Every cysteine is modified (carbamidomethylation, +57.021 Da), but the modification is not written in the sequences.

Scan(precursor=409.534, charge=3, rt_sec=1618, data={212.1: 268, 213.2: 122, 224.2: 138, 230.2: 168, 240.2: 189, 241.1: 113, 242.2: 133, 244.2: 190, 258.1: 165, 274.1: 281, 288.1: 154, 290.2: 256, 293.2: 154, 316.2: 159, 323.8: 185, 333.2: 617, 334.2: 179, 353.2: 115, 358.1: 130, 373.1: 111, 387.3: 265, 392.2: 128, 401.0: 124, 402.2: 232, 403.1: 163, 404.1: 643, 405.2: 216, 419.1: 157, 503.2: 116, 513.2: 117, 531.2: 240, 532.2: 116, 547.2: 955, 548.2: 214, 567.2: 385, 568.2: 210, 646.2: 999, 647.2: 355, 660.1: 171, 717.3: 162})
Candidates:
1. KLCEEYAWK (prob. 99%)
Modified residues: only the fixed ones
Calculated mass: 1225.5801 Da
Explained intensity: 25%
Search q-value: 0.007
Protein match: Isoleucine--tRNA ligase (ileS, Q45477)
Residues: 123-131
Species: Bacillus subtilis
Ion assignments: b_2 at 242.2; y_2 at 333.2; b_3 at 402.2; y_3 at 404.1; y_3+i at 405.2; b_4 at 531.2; y_4 at 567.2

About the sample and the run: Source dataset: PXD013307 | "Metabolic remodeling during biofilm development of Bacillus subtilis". Sample: Bacillus subtilis subsp. subtilis NCIB 3610 = ATCC 6051 = DSM 10. Proteolysis: trypsin. The peptide ions were fragmented by HCD. Fragment m/z values are accurate only to about 0.5.